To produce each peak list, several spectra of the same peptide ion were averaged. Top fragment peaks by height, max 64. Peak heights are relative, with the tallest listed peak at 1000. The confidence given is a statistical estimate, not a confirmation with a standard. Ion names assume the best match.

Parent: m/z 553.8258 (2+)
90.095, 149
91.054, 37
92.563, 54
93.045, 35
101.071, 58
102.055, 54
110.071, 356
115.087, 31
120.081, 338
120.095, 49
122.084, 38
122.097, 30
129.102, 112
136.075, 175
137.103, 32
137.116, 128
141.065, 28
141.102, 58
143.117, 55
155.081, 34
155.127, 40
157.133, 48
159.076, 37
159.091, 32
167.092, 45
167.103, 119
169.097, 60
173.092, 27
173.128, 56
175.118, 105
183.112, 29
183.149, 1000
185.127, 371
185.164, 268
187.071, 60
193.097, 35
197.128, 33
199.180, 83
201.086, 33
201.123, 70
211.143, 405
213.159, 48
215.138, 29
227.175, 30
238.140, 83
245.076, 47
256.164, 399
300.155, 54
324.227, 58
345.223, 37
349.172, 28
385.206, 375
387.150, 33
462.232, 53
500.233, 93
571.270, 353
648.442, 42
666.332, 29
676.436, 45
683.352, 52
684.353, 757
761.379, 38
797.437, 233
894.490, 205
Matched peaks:
102.055	immonium E
185.127	y1
185.164	a2
213.159	b2
256.164	y2
300.155	int IAD
324.227	int PII
385.206	y3
387.150	int ADEA
500.233	y4
571.270	y5
684.353	y6
797.437	y7
894.490	y8
Rank 1: LVPIIADEAR(+10.01) (99%)
Mods: a heavy SILAC label on R10 | Residues the ladder does not order: L1-V2

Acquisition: Sample: Escherichia coli. The data were collected using HCD fragmentation.